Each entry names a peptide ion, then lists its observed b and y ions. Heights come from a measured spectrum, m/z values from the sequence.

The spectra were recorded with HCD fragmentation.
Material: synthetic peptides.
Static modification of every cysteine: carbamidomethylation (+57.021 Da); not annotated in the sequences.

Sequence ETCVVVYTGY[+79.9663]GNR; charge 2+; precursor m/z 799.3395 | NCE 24
* 175.119 -> 2 (y(1))
* 231.098 -> 2 (b(2))
* 346.183 -> 5 (y(3))
* 391.128 -> 19 (b(3))
* 490.197 -> 29 (b(4))
* 589.265 -> 30 (b(5))
* 646.234 -> 32 (y(5))
* 684.294 -> 6 (y(11)^2+)
* 688.333 -> 16 (b(6))
* 747.282 -> 52 (y(6))
* 851.397 -> 6 (b(7))
* 910.345 -> 100 (y(7))
* 952.444 -> 3 (b(8))
* 1009.414 -> 94 (y(8))
* 1108.482 -> 67 (y(9))
* 1207.551 -> 13 (y(10))

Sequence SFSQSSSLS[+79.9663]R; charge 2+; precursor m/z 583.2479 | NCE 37
* 175.119 -> 39 (y(1))
* 235.108 -> 100 (b(2))
* 322.140 -> 16 (b(3))
* 342.117 -> 5 (y(2))
* 542.233 -> 4 (y(4))
* 629.265 -> 10 (y(5))
* 716.297 -> 22 (y(6))
* 931.388 -> 17 (y(8))

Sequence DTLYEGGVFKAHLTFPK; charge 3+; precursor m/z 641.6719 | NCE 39
* 147.113 -> 34 (y(1))
* 217.082 -> 34 (b(2))
* 244.166 -> 100 (y(2))
* 330.166 -> 6 (b(3))
* 391.234 -> 16 (y(3))
* 471.282 -> 5 (y(8)^2+)
* 492.282 -> 8 (y(4))
* 544.816 -> 5 (y(9)^2+)
* 594.350 -> 2 (y(10)^2+)
* 605.366 -> 7 (y(5))
* 622.861 -> 3 (y(11)^2+)
* 651.372 -> 10 (y(12)^2+)
* 715.893 -> 7 (y(13)^2+)
* 742.425 -> 7 (y(6))
* 797.425 -> 5 (y(14)^2+)
* 813.462 -> 11 (y(7))
* 941.557 -> 8 (y(8))
* 1088.625 -> 8 (y(9))
* 1244.715 -> 2 (y(11))
* 1301.736 -> 3 (y(12))

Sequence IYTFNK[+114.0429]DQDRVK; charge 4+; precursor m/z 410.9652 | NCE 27
* 147.113 -> 14 (y(1))
* 201.645 -> 7 (y(3)^2+)
* 246.181 -> 4 (y(2))
* 277.155 -> 13 (b(2))
* 323.188 -> 7 (y(5)^2+)
* 334.849 -> 4 (y(7)^3+)
* 378.202 -> 6 (b(3))
* 380.701 -> 16 (y(6)^2+)
* 402.282 -> 12 (y(3))
* 455.569 -> 7 (y(10)^3+)
* 501.770 -> 21 (y(7)^2+)
* 509.923 -> 7 (y(11)^3+)
* 517.309 -> 11 (y(4))
* 558.791 -> 50 (y(8)^2+)
* 632.326 -> 100 (y(9)^2+)
* 645.368 -> 14 (y(5))
* 682.849 -> 79 (y(10)^2+)
* 760.395 -> 21 (y(6))

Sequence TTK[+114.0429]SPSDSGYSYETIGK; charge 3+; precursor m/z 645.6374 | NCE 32
* 147.113 -> 14 (y(1))
* 203.103 -> 16 (b(2))
* 204.134 -> 31 (y(2))
* 317.218 -> 12 (y(3))
* 355.690 -> 5 (y(6)^2+)
* 418.266 -> 26 (y(4))
* 445.241 -> 9 (b(3))
* 532.273 -> 9 (b(4))
* 547.309 -> 30 (y(5))
* 702.320 -> 6 (y(13)^2+)
* 710.372 -> 46 (y(6))
* 716.357 -> 7 (b(6))
* 797.404 -> 100 (y(7))
* 831.384 -> 8 (b(7))
* 960.467 -> 22 (y(8))
* 975.438 -> 20 (b(9))
* 1017.489 -> 20 (y(9))
* 1104.521 -> 11 (y(10))
* 1306.580 -> 6 (y(12))
* 1403.633 -> 9 (y(13))

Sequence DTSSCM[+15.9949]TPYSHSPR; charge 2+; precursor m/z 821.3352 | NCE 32
* 175.119 -> 4 (y(1))
* 217.082 -> 8 (b(2))
* 272.172 -> 27 (y(2))
* 304.114 -> 3 (b(3))
* 359.204 -> 30 (y(3))
* 391.146 -> 2 (b(4))
* 422.209 -> 2 (y(7)^2+)
* 472.733 -> 2 (y(8)^2+)
* 496.263 -> 11 (y(4))
* 546.251 -> 2 (y(9)^2+)
* 551.177 -> 2 (b(5))
* 583.295 -> 20 (y(5))
* 626.266 -> 10 (y(10)^2+)
* 669.782 -> 11 (y(11)^2+)
* 698.212 -> 2 (b(6))
* 713.298 -> 13 (y(12)^2+)
* 746.358 -> 5 (y(6))
* 763.822 -> 9 (y(13)^2+)
* 799.260 -> 4 (b(7))
* 843.411 -> 100 (y(7))
* 944.458 -> 30 (y(8))
* 1091.494 -> 11 (y(9))
* 1251.525 -> 7 (y(10))
* 1283.467 -> 4 (b(11))
* 1338.557 -> 5 (y(11))
* 1370.499 -> 2 (b(12))
* 1425.589 -> 4 (y(12))

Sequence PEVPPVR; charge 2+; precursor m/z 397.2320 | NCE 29
* 175.119 -> 12 (y(1))
* 227.103 -> 87 (b(2))
* 234.650 -> 7 (y(4)^2+)
* 326.171 -> 11 (b(3))
* 371.240 -> 10 (y(3))
* 468.293 -> 100 (y(4))
* 567.361 -> 44 (y(5))
* 696.404 -> 33 (y(6))

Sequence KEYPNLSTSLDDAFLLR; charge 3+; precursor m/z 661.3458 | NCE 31
* 175.119 -> 23 (y(1))
* 258.145 -> 4 (b(2))
* 274.681 -> 1 (y(4)^2+)
* 288.203 -> 19 (y(2))
* 316.656 -> 5 (b(5)^2+)
* 373.198 -> 7 (b(6)^2+)
* 401.287 -> 29 (y(3))
* 416.714 -> 9 (b(7)^2+)
* 421.208 -> 27 (b(3))
* 481.769 -> 1 (y(8)^2+)
* 518.261 -> 5 (b(4))
* 548.355 -> 53 (y(4))
* 619.393 -> 56 (y(5))
* 632.304 -> 47 (b(5))
* 734.420 -> 53 (y(6))
* 745.388 -> 34 (b(6))
* 832.420 -> 14 (b(7))
* 849.446 -> 100 (y(7))
* 933.468 -> 6 (b(8))
* 962.531 -> 24 (y(8))
* 1020.500 -> 11 (b(9))
* 1049.563 -> 23 (y(9))
* 1133.584 -> 2 (b(10))
* 1150.610 -> 13 (y(10))
* 1237.642 -> 6 (y(11))
* 1434.675 -> 1 (b(13))

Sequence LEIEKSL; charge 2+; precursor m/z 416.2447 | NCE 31
* 132.102 -> 19 (y(1))
* 219.134 -> 11 (y(2))
* 243.134 -> 100 (b(2))
* 347.229 -> 84 (y(3))
* 476.271 -> 51 (y(4))
* 589.356 -> 55 (y(5))
* 700.388 -> 31 (b(6))
* 718.398 -> 37 (y(6))

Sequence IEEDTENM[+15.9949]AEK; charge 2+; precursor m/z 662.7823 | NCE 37
* 147.113 -> 23 (y(1))
* 243.134 -> 100 (b(2))
* 276.155 -> 15 (y(2))
* 347.193 -> 28 (y(3))
* 372.177 -> 4 (b(3))
* 419.684 -> 2 (y(7)^2+)
* 487.203 -> 3 (b(4))
* 494.228 -> 22 (y(4))
* 608.271 -> 40 (y(5))
* 737.313 -> 24 (y(6))
* 838.361 -> 32 (y(7))
* 953.388 -> 25 (y(8))
* 1049.409 -> 2 (b(9))
* 1082.431 -> 33 (y(9))
* 1211.473 -> 16 (y(10))

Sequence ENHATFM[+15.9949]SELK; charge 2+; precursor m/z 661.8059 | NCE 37
* 147.113 -> 100 (y(1))
* 260.197 -> 67 (y(2))
* 381.152 -> 66 (b(3))
* 452.189 -> 25 (b(4))
* 476.271 -> 24 (y(4))
* 540.263 -> 19 (y(9)^2+)
* 553.237 -> 24 (b(5))
* 623.307 -> 4 (y(5))
* 700.305 -> 10 (b(6))
* 770.375 -> 5 (y(6))
* 847.340 -> 4 (b(7))
* 871.423 -> 25 (y(7))
* 942.460 -> 17 (y(8))
* 1079.519 -> 10 (y(9))

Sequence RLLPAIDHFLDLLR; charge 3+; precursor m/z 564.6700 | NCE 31
* 175.119 -> 26 (y(1))
* 288.203 -> 6 (y(2))
* 383.277 -> 12 (b(3))
* 401.287 -> 30 (y(3))
* 457.266 -> 50 (y(7)^2+)
* 458.772 -> 70 (b(8)^2+)
* 514.780 -> 18 (y(8)^2+)
* 516.314 -> 25 (y(4))
* 532.306 -> 26 (b(9)^2+)
* 551.366 -> 29 (b(5))
* 571.322 -> 5 (y(9)^2+)
* 588.848 -> 7 (b(10)^2+)
* 629.398 -> 66 (y(5))
* 646.362 -> 38 (b(11)^2+)
* 655.367 -> 11 (y(11)^2+)
* 664.450 -> 16 (b(6))
* 702.904 -> 10 (b(12)^2+)
* 776.466 -> 74 (y(6))
* 779.477 -> 100 (b(7))
* 913.525 -> 14 (y(7))
* 916.536 -> 5 (b(8))
* 1028.552 -> 9 (y(8))

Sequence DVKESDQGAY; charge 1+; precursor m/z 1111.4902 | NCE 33
* 215.103 -> 13 (b(2))
* 343.198 -> 14 (b(3))
* 472.240 -> 100 (b(4))
* 559.272 -> 42 (b(5))
* 674.299 -> 57 (b(6))
* 802.358 -> 27 (b(7))
* 897.395 -> 43 (y(8))
* 930.416 -> 22 (b(9))
* 996.463 -> 11 (y(9))